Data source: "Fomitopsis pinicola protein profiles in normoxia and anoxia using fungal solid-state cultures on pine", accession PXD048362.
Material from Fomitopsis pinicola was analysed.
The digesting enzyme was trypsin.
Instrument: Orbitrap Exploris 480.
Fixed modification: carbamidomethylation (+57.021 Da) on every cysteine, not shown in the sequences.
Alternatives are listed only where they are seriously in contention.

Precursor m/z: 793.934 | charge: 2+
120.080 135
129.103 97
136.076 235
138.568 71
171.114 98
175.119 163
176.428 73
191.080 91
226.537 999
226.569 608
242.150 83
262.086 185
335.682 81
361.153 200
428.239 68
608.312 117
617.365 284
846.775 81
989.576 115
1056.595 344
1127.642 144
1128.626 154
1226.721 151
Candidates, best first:
- M(+15.99)NVVAPSLTALLGER [strong]
Modified residues: oxidation on M1
Calculated monoisotopic mass: 1585.8498 Da
Intensity explained: 26%
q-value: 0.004
What each peak is:
ion	m/z
y1	175.119
y10	1056.595
y11	1127.642
y12	1226.721
b2	262.086
b3	361.153